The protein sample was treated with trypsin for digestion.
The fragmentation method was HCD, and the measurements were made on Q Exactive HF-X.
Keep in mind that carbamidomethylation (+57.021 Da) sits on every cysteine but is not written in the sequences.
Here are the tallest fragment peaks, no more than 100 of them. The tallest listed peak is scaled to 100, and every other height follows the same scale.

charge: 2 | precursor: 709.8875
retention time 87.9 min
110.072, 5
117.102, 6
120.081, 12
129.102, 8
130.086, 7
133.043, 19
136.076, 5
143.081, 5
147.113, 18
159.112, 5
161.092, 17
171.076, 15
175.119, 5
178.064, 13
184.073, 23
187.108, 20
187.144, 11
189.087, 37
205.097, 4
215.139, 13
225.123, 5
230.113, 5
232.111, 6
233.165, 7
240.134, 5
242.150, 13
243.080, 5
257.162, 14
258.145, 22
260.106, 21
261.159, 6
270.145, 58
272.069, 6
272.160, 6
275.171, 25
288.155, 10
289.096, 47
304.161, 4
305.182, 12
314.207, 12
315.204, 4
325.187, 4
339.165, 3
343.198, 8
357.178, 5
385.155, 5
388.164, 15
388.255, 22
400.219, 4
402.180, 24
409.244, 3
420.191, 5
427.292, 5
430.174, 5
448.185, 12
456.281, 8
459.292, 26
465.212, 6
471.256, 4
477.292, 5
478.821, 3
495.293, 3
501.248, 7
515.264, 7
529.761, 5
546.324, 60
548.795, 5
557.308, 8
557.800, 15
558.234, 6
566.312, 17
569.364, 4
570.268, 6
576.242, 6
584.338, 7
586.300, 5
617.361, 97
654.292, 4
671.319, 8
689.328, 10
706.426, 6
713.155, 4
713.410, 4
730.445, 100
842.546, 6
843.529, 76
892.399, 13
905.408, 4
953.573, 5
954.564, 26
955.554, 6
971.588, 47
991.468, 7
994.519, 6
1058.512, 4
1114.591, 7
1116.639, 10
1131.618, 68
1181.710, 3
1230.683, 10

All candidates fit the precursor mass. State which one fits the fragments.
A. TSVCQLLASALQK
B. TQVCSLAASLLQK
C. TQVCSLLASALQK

Result: A, TSVCQLLASALQK. Matched b and y ions: 17 for A, 8 for B and 11 for C.

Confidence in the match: secure
Marked peaks: {"y7": 730.445, "y6": 617.361, "y8": 843.529, "y10": 1131.618, "y5": 546.324, "b3-H2O": 270.145, "y9": 971.588, "int CQ": 289.096, "b2": 189.087, "y4": 459.292, "y9-NH3": 954.564, "y2": 275.171, "int CQL": 402.180, "y2-NH3": 258.145, "y3": 388.255, "int VC": 260.106, "int SV": 187.108, "imm C(cam)": 133.043, "y1": 147.113, "a2": 161.092, "y10++": 566.312, "int VCQ": 388.164, "y10-NH3++": 557.800, "b2-H2O": 171.076, "y2-H2O": 257.162, "int QL": 242.150, "b4": 448.185, "b3": 288.155, "b6": 689.328, "y11": 1230.683, "y1-H2O": 129.102, "int LASA": 343.198, "b6-H2O": 671.319, "y10-H2O++": 557.308, "y10-NH3": 1114.591, "int CQLL": 515.264, "int VCQL": 501.248, "y1-NH3": 130.086, "int LAS": 272.160, "b5": 576.242, "int VC-CO": 232.111, "b5-H2O": 558.234, "a4": 420.191, "int SV-CO": 159.112, "y9-H2O": 953.573, "y9-H2O++": 477.292, "b4-H2O": 430.174, "int ASA": 230.113, "int SALQ": 400.219}